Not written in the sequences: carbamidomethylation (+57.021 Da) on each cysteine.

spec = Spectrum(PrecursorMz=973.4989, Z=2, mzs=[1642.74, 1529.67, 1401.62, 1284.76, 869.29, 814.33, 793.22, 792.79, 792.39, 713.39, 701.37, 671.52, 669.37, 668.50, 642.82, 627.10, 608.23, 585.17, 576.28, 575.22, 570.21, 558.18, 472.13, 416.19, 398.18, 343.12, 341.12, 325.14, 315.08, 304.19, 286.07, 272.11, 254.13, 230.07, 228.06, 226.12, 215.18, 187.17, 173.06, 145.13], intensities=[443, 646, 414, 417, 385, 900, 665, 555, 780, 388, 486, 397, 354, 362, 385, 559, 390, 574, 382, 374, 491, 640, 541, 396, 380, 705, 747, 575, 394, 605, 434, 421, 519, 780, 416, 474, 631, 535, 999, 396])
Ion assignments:
mz,ion
304.19,y3 +TAI
230.07,b2 +TK
570.21,b5 +PQD
701.37,b6 +M
814.33,b7 +I
608.23,b12^2+
1401.62,b14 +SV
1529.67,b16 +AG
1642.74,b17 +I
Top candidate: TKPQDMISAGGESVAGITAI
Confidence: 90%
Could also be: -
Mods: none; Calculated monoisotopic mass: 1944.9826 Da; Precursor mass error: +0.3 ppm; Intensity explained: 25%; Backbone bonds with an ion: 8 of 19; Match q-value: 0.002; Precursor neutral mass: 1944.983 Da; Stretches of unproven order: T1-K2, P3-D5, S8-E12, S13-V14, A15-G16, T18-I20

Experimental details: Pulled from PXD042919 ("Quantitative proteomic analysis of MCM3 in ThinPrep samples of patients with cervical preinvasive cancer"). Sample source (organism): Homo sapiens. Pilot clinical proteomics study testing whether proteins measured in residual ThinPrep cervical cytology samples (notably MCM3 and EVPL) can discriminate women with no lesion (NILM), ASC-US and low-grade lesion or worse (≥LSIL). These runs are the label-free DDA shotgun analyses of individual patient ThinPrep samples, measured in monthly batches on two Orbitrap instruments; targeted PRM was used for quantification. Recorded for this sample: material: cervical cytology cells (ThinPrep liquid-based sample); method: Orbitrap Fusion Lumos, DDA. Cleavage enzyme: trypsin. Fragments were measured at unit resolution, so match them within 0.5 m/z.